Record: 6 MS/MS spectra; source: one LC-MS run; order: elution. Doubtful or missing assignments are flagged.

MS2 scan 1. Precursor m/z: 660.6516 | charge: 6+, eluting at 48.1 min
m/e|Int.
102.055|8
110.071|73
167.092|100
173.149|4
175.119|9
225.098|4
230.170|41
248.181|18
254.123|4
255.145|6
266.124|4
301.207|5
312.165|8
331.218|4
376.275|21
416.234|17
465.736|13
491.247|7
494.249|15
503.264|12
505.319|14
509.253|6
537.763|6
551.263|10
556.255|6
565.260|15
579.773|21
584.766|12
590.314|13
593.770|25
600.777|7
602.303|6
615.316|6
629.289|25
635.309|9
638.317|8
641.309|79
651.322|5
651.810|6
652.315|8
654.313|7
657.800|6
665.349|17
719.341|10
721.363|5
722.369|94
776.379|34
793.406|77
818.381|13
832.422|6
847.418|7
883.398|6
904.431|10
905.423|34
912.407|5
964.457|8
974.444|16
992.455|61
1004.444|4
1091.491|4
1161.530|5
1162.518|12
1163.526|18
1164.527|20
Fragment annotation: no ion series assigned
Candidates: no reliable match

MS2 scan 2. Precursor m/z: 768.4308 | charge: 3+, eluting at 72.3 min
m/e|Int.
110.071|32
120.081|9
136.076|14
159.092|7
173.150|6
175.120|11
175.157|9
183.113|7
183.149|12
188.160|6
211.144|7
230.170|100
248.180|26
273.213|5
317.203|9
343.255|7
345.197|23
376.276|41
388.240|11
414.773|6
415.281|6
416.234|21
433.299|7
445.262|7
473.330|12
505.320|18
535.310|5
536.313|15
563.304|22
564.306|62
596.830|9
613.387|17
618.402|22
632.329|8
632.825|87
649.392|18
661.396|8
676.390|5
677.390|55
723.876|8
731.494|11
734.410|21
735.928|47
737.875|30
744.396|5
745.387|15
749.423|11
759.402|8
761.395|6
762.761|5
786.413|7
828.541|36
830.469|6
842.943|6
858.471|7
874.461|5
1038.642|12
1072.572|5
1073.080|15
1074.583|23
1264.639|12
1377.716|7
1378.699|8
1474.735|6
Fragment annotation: no ion series assigned
Candidates: no peptide assigned

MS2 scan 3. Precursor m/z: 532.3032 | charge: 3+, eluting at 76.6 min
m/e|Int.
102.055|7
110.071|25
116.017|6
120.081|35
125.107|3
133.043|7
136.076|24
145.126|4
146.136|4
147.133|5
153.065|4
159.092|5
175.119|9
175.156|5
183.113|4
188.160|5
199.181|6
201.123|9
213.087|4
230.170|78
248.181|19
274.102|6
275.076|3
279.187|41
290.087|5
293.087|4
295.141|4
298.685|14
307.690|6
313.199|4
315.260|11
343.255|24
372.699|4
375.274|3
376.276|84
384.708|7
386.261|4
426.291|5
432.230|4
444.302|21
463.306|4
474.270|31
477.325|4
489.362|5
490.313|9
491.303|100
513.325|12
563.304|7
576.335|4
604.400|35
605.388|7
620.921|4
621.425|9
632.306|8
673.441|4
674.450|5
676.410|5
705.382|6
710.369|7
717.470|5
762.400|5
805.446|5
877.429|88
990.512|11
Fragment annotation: no ion series assigned
Candidates: none found

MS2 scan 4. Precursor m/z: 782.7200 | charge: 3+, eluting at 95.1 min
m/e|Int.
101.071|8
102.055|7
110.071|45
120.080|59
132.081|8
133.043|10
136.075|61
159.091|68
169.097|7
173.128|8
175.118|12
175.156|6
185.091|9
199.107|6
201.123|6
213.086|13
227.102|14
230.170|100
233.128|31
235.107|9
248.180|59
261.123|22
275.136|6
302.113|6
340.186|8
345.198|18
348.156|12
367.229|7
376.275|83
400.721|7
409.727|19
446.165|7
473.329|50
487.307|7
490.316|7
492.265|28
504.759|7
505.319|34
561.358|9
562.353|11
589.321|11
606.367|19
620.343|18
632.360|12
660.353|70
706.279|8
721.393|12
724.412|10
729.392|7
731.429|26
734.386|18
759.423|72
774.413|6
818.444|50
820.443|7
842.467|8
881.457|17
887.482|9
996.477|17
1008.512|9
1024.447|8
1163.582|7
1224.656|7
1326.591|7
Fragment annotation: no ion series assigned
Candidates: no reliable match

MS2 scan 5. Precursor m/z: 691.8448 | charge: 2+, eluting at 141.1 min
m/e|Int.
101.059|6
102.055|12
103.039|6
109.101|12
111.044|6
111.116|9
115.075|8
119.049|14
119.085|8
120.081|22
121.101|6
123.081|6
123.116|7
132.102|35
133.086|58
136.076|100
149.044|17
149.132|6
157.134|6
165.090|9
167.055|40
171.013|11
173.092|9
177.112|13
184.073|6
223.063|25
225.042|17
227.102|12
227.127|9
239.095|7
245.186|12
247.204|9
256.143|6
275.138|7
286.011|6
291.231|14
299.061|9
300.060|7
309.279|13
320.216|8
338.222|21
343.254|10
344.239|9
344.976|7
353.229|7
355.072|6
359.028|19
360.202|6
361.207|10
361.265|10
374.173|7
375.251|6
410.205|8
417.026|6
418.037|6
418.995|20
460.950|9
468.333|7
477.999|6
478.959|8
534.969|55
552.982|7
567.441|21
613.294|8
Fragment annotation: no ion series assigned
Candidates: unidentified

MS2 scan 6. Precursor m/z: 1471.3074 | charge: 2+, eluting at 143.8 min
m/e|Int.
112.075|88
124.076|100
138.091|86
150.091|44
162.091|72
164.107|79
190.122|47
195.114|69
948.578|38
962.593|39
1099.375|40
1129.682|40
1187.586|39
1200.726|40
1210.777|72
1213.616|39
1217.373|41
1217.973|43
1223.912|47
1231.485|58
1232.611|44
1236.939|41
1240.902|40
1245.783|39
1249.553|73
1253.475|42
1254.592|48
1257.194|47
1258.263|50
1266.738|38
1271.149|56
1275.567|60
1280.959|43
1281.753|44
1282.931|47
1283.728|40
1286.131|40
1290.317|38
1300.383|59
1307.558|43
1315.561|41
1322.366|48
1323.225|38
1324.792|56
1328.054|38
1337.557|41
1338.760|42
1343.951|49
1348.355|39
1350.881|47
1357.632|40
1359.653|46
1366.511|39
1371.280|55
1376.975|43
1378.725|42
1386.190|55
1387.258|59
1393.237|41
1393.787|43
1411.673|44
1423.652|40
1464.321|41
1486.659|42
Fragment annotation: no ion series assigned
Candidates: unassigned

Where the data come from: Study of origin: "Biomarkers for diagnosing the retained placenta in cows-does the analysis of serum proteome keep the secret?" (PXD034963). The analysed material came from Bos taurus. The study asked whether the serum proteome of dairy cows reveals biomarkers of retained placenta. Serum collected 12-24 h after calving from 9 cows with retained placenta and 6 with physiologic puerperium was compared by TMT-labelled LC-MS/MS, with each run holding five samples plus a pooled internal standard. Protein cleavage by trypsin. Recorded on Q Exactive.